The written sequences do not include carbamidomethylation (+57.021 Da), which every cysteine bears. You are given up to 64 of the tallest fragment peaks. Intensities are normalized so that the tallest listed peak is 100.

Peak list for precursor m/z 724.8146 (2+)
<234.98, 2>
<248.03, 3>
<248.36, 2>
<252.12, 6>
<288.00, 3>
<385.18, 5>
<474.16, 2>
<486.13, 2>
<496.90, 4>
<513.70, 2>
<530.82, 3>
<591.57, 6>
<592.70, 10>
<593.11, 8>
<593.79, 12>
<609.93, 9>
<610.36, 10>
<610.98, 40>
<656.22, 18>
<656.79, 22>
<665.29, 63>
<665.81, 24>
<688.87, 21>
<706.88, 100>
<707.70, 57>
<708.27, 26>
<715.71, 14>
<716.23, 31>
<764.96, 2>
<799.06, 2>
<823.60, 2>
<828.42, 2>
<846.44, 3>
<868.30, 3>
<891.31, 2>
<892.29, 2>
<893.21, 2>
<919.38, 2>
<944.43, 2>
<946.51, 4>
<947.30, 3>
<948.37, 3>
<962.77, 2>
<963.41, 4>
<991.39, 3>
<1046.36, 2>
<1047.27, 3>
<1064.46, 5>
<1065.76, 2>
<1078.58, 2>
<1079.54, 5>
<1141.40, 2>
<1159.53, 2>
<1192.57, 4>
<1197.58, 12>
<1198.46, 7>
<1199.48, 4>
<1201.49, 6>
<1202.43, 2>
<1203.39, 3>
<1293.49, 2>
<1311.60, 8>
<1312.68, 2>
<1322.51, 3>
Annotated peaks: 385.18 y3 +HKT; 846.44 y7; 1197.58 y10 +SYT; 252.12 b2 +HN; 963.41 b8; 1064.46 b9 +T; 1201.49 b10 +H; 665.29 b11^2 +K; 828.42 y7-H2O; 1046.36 b9-H2O; 656.22 y11^2 or b11-H2O^2; 716.23 parent-H2O^2; 1198.46 y10 isotope; 1202.43 b10 isotope
Top candidate: HNSYTCEATHKT (confidence 99%)
Monoisotopic mass: 1447.6150 Da | Precursor error: -0.3 ppm | Share of listed intensity explained: 27% | Cleavages seen: 6 of 11 | Observed mass: 1447.615 Da | Termini: one end was not made by the enzyme | Order not shown by the fragments: H1-N2, S3-T5, C6-A8

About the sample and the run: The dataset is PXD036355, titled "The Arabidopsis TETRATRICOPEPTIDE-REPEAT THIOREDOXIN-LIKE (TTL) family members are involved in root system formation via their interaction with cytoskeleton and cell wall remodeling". The sample was taken from Arabidopsis thaliana. Sample details: material: seedlings (2-week-old); extract: anti-GFP immunoprecipitate. The digesting enzyme was trypsin. MS/MS acquired on Orbitrap Fusion. Fragment masses are of low resolution, good to about 0.5 m/z.